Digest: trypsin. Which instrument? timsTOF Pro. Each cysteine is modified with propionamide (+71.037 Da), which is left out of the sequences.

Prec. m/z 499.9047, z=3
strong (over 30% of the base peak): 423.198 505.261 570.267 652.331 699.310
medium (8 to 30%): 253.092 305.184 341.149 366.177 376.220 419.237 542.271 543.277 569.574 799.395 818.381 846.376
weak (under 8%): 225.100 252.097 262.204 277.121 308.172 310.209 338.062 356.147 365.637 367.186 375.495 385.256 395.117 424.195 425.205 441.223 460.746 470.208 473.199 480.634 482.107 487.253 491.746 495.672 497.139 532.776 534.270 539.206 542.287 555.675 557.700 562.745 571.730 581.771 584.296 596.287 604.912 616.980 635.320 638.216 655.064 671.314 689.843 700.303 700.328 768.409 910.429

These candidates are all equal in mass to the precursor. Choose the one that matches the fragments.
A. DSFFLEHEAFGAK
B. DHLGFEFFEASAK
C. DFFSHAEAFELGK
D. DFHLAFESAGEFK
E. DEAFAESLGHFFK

Candidate B, DHLGFEFFEASAK. Count the b and y ions that match: 0 for A, 11 for B, 0 for C, 1 for D and 1 for E.

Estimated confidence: confident
Fragment matches:
305.184  y3
376.220  y4
505.261  y5
652.331  y6
799.395  y7
253.092  b2
366.177  b3
423.198  b4
570.267  b5
699.310  b6
846.376  b7
487.253  y5-H2O
910.429  y8-H2O
341.149  b6-H2O++
225.100  a2
542.271  a5
671.314  a6
818.381  a7
308.172  internal-HLG